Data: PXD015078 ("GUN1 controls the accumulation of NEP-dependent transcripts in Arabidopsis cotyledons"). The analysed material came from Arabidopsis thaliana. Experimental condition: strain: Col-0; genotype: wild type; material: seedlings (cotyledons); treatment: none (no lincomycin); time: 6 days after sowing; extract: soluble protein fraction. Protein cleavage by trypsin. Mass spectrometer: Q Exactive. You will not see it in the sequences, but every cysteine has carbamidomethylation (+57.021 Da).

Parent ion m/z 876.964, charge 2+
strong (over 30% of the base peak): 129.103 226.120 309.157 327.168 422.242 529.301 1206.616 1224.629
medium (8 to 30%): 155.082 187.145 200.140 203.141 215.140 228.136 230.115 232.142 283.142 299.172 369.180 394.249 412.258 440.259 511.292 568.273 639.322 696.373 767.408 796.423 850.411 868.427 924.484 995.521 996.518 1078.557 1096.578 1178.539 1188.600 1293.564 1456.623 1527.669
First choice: EVKPAAEAQATQPGATIA
Estimated probability: 90%
Modified residues: none
Elemental formula: C75H125N21O27
Theoretical neutral mass: 1751.9054 Da
Explained intensity: 54%
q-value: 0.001
Measured neutral mass: 1751.913 Da
Stretches of unproven order: E1-A8, P13-T16, I17-A18
Annotation:
203.141: y2
226.120: PGA internal
230.115: GAT internal
283.142: QPG internal
309.157: TQP-H2O internal
327.168: TQP internal
369.180: PAAE internal
511.292: y6-H2O
529.301: y6
568.273: PAAEAQ internal
796.423: b8
924.484: b9
995.521: b10
1078.557: b11-H2O
1096.578: b11
1206.616: b12-H2O
1224.629: b12